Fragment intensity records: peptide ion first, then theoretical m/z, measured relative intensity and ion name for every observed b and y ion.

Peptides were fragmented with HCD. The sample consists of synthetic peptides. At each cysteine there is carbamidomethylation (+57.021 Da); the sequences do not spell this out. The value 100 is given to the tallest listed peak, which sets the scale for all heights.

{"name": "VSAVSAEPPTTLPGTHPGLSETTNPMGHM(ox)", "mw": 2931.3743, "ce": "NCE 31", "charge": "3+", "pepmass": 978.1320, "moz": [187.108, 258.145, 303.112, 357.213, 360.134, 515.282, 588.227, 644.325, 694.303, 702.270, 890.393, 904.365, 1096.509, 1145.036, 1288.591, 1387.598, 1779.779], "height": [14, 45, 13, 11, 17, 7, 36, 10, 6, 7, 20, 6, 10, 100, 8, 24, 21], "annotation": ["b(2)", "b(3)", "y(2)", "b(4)", "y(3)", "b(6)", "y(5)", "b(7)", "y(13) 2+", "y(6)", "y(17) 2+", "y(8)", "y(21) 2+", "y(22) 2+", "y(25) 2+", "y(13)", "y(17)"]}

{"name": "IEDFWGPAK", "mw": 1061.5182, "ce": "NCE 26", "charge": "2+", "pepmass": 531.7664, "moz": [147.113, 218.150, 243.134, 315.203, 353.190, 358.161, 372.224, 475.224, 505.229, 558.303, 691.309, 705.372, 748.330, 820.399, 845.383, 916.420, 949.441], "height": [2, 1, 40, 6, 1, 11, 17, 1, 2, 14, 1, 14, 1, 100, 1, 1, 52], "annotation": ["y(1)", "y(2)", "b(2)", "y(3)", "y(6) 2+", "b(3)", "y(4)", "y(8) 2+", "b(4)", "y(5)", "b(5)", "y(6)", "b(6)", "y(7)", "b(7)", "b(8)", "y(8)"]}

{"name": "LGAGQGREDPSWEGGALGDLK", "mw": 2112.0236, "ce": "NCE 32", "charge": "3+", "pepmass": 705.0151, "moz": [147.113, 171.113, 242.150, 260.197, 299.171, 375.224, 432.245, 442.715, 491.241, 534.757, 545.329, 615.312, 616.366, 627.797, 673.388, 730.409, 749.339, 859.452, 884.422, 907.937, 936.448, 971.966, 1000.477, 1045.531, 1068.507, 1132.563, 1229.616, 1254.586], "height": [25, 45, 15, 47, 9, 8, 26, 11, 4, 7, 22, 4, 9, 6, 21, 100, 4, 55, 48, 6, 22, 13, 40, 19, 33, 8, 20, 12], "annotation": ["y(1)", "b(2)", "b(3)", "y(2)", "b(4)", "y(3)", "y(4)", "b(9) 2+", "b(10) 2+", "b(11) 2+", "y(5)", "y(12) 2+", "y(6)", "b(12) 2+", "y(7)", "y(8)", "b(15) 2+", "y(9)", "b(9)", "y(17) 2+", "y(18) 2+", "y(19) 2+", "y(20) 2+", "y(10)", "b(11)", "y(11)", "y(12)", "b(12)"]}

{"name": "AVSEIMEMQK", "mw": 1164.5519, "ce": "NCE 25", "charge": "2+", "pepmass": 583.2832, "moz": [147.113, 171.113, 258.145, 275.171, 387.187, 406.212, 498.230, 500.271, 535.254, 666.295, 779.379, 908.422, 995.454], "height": [15, 51, 13, 4, 11, 7, 11, 4, 14, 37, 32, 12, 100], "annotation": ["y(1)", "b(2)", "b(3)", "y(2)", "b(4)", "y(3)", "y(8) 2+", "b(5)", "y(4)", "y(5)", "y(6)", "y(7)", "y(8)"]}

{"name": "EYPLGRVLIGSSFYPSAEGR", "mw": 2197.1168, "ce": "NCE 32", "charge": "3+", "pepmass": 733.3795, "moz": [175.119, 232.140, 293.113, 308.656, 361.183, 390.188, 432.220, 519.252, 616.305, 716.373, 779.368, 815.441, 848.444, 904.986, 926.437, 928.525, 953.513, 1041.609, 1098.631, 1100.501, 1157.522, 1185.663, 1270.606, 1272.695, 1419.763, 1482.759, 1582.826], "height": [2, 8, 6, 24, 2, 6, 4, 15, 100, 1, 23, 2, 6, 4, 9, 4, 45, 3, 1, 2, 7, 1, 1, 2, 3, 1, 1], "annotation": ["y(1)", "y(2)", "b(2)", "y(6) 2+", "y(3)", "y(7) 2+", "y(4)", "y(5)", "y(6)", "b(6)", "y(7)", "b(7)", "y(16) 2+", "y(17) 2+", "y(8)", "b(8)", "y(18) 2+", "b(9)", "b(10)", "y(10)", "y(11)", "b(11)", "y(12)", "b(12)", "b(13)", "y(14)", "b(14)"]}

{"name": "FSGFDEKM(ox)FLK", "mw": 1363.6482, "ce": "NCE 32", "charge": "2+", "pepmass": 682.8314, "moz": [147.113, 235.108, 260.197, 292.129, 406.223, 407.265, 439.198, 463.736, 479.702, 537.270, 553.237, 554.225, 554.301, 565.781, 609.297, 682.396, 926.465, 958.398, 1073.534, 1105.466, 1130.555, 1217.587], "height": [59, 50, 25, 26, 4, 19, 4, 13, 4, 22, 2, 6, 21, 66, 100, 24, 42, 13, 11, 9, 34, 14], "annotation": ["y(1)", "b(2)", "y(2)", "b(3)", "y(6) 2+", "y(3)", "b(4)", "y(7) 2+", "b(8) 2+", "y(8) 2+", "b(9) 2+", "b(5)", "y(4)", "y(9) 2+", "y(10) 2+", "y(5)", "y(7)", "b(8)", "y(8)", "b(9)", "y(9)", "y(10)"]}

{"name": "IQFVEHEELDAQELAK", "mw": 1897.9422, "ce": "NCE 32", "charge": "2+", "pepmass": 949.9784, "moz": [147.113, 218.150, 242.150, 331.234, 389.218, 460.277, 488.287, 588.335, 617.329, 620.796, 641.817, 659.372, 706.339, 720.344, 754.388, 755.873, 774.399, 784.865, 829.407, 883.431, 887.483, 1012.473, 1016.526, 1125.557, 1145.568, 1240.584, 1282.627, 1311.622, 1411.670, 1439.680, 1510.738, 1568.723, 1657.807, 1681.807], "height": [29, 43, 100, 28, 62, 18, 7, 10, 8, 20, 18, 37, 10, 14, 18, 15, 15, 13, 22, 17, 14, 20, 25, 18, 40, 31, 39, 20, 32, 13, 11, 22, 15, 8], "annotation": ["y(1)", "y(2)", "b(2)", "y(3)", "b(3)", "y(4)", "b(4)", "y(5)", "b(5)", "b(10) 2+", "y(11) 2+", "y(6)", "y(12) 2+", "b(12) 2+", "b(6)", "y(13) 2+", "y(7)", "b(13) 2+", "y(14) 2+", "b(7)", "y(8)", "b(8)", "y(9)", "b(9)", "y(10)", "b(10)", "y(11)", "b(11)", "y(12)", "b(12)", "y(13)", "b(13)", "y(14)", "b(14)"]}

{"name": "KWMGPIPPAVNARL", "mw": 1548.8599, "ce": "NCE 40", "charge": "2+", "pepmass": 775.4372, "moz": [132.102, 315.182, 370.724, 419.251, 446.222, 503.243, 572.352, 740.441, 837.494, 1047.631, 1104.652, 1235.693], "height": [14, 6, 7, 16, 8, 7, 6, 19, 100, 29, 53, 35], "annotation": ["y(1)", "b(2)", "y(7) 2+", "y(8) 2+", "b(3)", "b(4)", "y(5)", "y(7)", "y(8)", "y(10)", "y(11)", "y(12)"]}

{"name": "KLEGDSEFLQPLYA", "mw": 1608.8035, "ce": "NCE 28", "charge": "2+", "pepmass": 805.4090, "moz": [253.118, 366.202, 453.714, 463.255, 510.256, 543.277, 574.285, 591.314, 622.812, 679.354, 759.352, 760.885, 906.420, 1019.504, 1147.563, 1357.700], "height": [51, 5, 5, 72, 11, 4, 19, 5, 28, 6, 9, 3, 24, 24, 100, 19], "annotation": ["y(2)", "y(3)", "b(8) 2+", "y(4)", "b(9) 2+", "b(5)", "b(10) 2+", "y(5)", "b(11) 2+", "b(12) 2+", "b(7)", "b(13) 2+", "b(8)", "b(9)", "b(10)", "b(12)"]}

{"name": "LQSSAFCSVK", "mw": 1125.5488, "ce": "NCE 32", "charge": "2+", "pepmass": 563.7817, "moz": [147.113, 242.150, 246.181, 329.182, 333.213, 493.244, 507.240, 640.312, 711.349, 798.381, 885.413, 1013.472], "height": [18, 35, 3, 4, 5, 14, 3, 14, 10, 18, 100, 7], "annotation": ["y(1)", "b(2)", "y(2)", "b(3)", "y(3)", "y(4)", "y(9) 2+", "y(5)", "y(6)", "y(7)", "y(8)", "y(9)"]}

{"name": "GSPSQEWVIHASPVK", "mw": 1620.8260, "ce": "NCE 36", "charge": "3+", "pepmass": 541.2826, "moz": [145.061, 147.113, 242.114, 246.181, 251.155, 319.685, 343.234, 376.227, 425.761, 430.266, 501.303, 518.801, 583.322, 638.362, 647.351, 690.867, 739.394, 751.446, 850.515, 1036.594, 1165.636, 1380.727], "height": [37, 66, 2, 8, 8, 30, 48, 15, 7, 44, 48, 11, 8, 100, 10, 25, 7, 67, 41, 36, 22, 4], "annotation": ["b(2)", "y(1)", "b(3)", "y(2)", "y(5) 2+", "y(6) 2+", "y(3)", "y(7) 2+", "y(8) 2+", "y(4)", "y(5)", "y(9) 2+", "y(10) 2+", "y(6)", "y(11) 2+", "y(12) 2+", "y(13) 2+", "y(7)", "y(8)", "y(9)", "y(10)", "y(12)"]}

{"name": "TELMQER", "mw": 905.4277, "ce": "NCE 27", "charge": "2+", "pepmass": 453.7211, "moz": [175.119, 231.098, 282.134, 304.162, 338.676, 344.182, 403.197, 432.220, 563.261, 676.345, 805.387], "height": [6, 52, 1, 4, 4, 8, 1, 18, 44, 100, 8], "annotation": ["y(1)", "b(2)", "y(4) 2+", "y(2)", "y(5) 2+", "b(3)", "y(6) 2+", "y(3)", "y(4)", "y(5)", "y(6)"]}